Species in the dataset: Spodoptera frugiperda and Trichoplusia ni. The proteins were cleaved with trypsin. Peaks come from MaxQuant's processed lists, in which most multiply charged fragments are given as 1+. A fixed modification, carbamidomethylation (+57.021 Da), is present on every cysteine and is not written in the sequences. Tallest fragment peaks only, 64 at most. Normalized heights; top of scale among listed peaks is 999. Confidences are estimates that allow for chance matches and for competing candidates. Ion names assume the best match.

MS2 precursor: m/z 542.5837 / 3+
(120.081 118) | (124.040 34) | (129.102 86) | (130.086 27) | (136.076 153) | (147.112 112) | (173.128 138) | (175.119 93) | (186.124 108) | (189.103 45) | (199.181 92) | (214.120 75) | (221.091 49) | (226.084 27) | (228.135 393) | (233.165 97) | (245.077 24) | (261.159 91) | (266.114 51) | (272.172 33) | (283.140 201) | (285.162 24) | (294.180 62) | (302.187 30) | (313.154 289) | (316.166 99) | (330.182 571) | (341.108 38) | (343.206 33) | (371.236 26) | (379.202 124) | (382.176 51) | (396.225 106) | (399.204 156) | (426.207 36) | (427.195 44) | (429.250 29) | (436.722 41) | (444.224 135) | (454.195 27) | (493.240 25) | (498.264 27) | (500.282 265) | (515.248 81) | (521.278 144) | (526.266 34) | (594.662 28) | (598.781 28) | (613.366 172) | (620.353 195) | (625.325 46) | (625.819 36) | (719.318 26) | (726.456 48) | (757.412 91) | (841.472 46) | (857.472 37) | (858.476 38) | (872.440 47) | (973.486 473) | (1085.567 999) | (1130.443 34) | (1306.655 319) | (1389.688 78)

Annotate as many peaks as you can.
175.119	y1 +R
620.353	y5
757.412	y6 +H
872.440	y7 +D
436.722	y7^2
973.486	y8 +T
625.325	y10^2 +YI
1306.655	y11 +G
1389.688	y12-CH4SO
120.081	imm(F)
136.076	imm(Y)

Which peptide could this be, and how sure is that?
GDM(+15.99)GYITDHVQFAR
Estimated probability: 0.99
Alternative assignments: n/a

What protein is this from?
DnaJ homolog subfamily C member 9 (LOC113500670, A0A7E5W9L2, Trichoplusia ni), residues 139 to 152.